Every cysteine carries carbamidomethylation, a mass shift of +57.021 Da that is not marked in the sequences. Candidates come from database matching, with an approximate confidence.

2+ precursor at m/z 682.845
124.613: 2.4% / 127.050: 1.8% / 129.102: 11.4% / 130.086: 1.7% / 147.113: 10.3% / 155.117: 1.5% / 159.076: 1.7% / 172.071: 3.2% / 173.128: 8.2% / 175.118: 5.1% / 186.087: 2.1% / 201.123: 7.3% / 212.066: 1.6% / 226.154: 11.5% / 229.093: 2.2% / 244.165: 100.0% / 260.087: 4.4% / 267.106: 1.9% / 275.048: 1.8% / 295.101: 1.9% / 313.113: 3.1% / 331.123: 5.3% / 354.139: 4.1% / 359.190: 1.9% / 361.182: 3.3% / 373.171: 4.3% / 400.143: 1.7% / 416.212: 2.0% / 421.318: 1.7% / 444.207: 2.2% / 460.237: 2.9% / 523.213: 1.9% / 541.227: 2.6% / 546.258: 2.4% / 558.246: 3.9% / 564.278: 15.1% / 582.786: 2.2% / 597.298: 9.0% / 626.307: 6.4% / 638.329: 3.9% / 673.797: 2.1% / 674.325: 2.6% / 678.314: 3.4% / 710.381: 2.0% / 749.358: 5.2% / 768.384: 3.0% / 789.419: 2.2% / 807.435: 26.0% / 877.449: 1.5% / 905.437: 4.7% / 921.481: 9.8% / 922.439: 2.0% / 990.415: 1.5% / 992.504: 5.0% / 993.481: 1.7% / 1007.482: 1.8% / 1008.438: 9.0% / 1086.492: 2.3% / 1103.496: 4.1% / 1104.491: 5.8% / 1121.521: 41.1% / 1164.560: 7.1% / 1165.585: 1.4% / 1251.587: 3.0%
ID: LSGDANPIHTDPK, 99%
Mods: none
Calculated monoisotopic mass: 1363.6732 Da
Matched intensity: 82%
Cleavages seen: 11 of 12
Observed mass: 1363.675 Da
Residues the ladder does not order: G3-D4
Identified fragments: [(244.165, "y(2)"), (1121.521, "b(11)"), (807.435, "y(7)"), (564.278, "int. PIHTD"), (226.154, "y(2)-H2O"), (129.102, "y(1)-H2O"), (147.113, "y(1)"), (921.481, "y(8)"), (597.298, "y(5)"), (173.128, "a(2)"), (201.123, "b(2)"), (1164.560, "y(11)"), (626.307, "y(12)(2+)"), (1104.491, "b(11)-NH3"), (331.123, "int. SGDA"), (992.504, "y(9)"), (905.437, "b(9)"), (260.087, "int. SGD"), (373.171, "b(4)"), (354.139, "int. HTD"), (1103.496, "b(11)-H2O"), (558.246, "b(6)"), (1251.587, "y(12)"), (768.384, "b(8)"), (460.237, "y(4)"), (674.325, "p-NH3(2+)"), (541.227, "b(6)-NH3"), (789.419, "y(7)-H2O"), (582.786, "y(11)(2+)"), (444.207, "b(5)"), (186.087, "int. AN"), (710.381, "y(6)"), (416.212, "a(5)"), (359.190, "y(3)"), (130.086, "y(1)-NH3"), (877.449, "a(9)")]

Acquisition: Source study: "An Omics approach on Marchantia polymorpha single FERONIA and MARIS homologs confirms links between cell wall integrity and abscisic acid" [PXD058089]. The sample was obtained from Marchantia polymorpha. Sample conditions: run type: fraction series; material: thallus with rhizoids; pooled conditions: Tak-1, Tak-2, Mpfer-1, Mpmri-1; extract: strong cation exchange fractionation; fraction: SCX fraction 5. The peptides result from digestion with trypsin. Spectra were recorded on Q Exactive Plus using HCD fragmentation.